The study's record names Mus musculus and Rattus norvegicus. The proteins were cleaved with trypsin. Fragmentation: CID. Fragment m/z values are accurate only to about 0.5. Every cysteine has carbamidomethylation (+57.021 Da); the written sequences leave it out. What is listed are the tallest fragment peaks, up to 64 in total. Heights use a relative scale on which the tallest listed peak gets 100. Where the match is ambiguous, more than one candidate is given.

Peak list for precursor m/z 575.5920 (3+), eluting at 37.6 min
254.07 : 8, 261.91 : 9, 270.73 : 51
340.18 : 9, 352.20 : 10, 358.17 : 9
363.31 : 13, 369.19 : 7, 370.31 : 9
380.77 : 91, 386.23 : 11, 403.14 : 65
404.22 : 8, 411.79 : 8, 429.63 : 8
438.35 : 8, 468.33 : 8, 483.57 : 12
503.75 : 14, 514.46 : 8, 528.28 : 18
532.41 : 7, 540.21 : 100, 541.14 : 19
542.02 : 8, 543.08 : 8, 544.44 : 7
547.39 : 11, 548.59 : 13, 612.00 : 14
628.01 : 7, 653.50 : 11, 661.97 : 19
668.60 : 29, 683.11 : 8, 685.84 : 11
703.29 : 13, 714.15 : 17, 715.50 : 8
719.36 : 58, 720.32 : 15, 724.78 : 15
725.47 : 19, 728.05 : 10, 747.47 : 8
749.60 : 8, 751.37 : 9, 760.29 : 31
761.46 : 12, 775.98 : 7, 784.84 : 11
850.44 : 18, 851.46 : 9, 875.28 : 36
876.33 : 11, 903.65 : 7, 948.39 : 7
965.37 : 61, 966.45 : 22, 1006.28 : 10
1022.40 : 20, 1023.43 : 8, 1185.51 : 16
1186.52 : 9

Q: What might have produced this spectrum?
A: {"NRVWYMDGYHNNR": "99%"}

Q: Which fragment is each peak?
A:
| m/z | ion |
|---|---|
| 270.73 | y4++ |
| 352.20 | b3-H2O or y5++ |
| 370.31 | b3 |
| 380.77 | y6++ |
| 403.14 | y3 |
| 404.22 | y3 iso1 |
| 438.35 | y7++ |
| 503.75 | y8++ |
| 528.28 | a4 |
| 540.21 | y4 |
| 541.14 | y4 iso1 |
| 661.97 | b10++ |
| 703.29 | y5 |
| 719.36 | b5 |
| 720.32 | b5 iso1 |
| 728.05 | y11++ |
| 760.29 | y6 |
| 761.46 | y6 iso1 |
| 775.98 | b12++ |
| 850.44 | b6 |
| 851.46 | b6 iso1 |
| 875.28 | y7 |
| 876.33 | y7 iso1 |
| 948.39 | b7-NH3 |
| 965.37 | b7 |
| 966.45 | b7 iso1 |
| 1006.28 | y8 |
| 1022.40 | b8 |
| 1023.43 | b8 iso1 |
| 1185.51 | b9 |
| 1186.52 | b9 iso1 |

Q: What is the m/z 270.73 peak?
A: m/z: 270.73 | Ion: y4++ | Description: the last 4 residues (HNNR), charge 2+

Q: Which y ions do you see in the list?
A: y3, y4, y5, y6, y7, y8 and y11.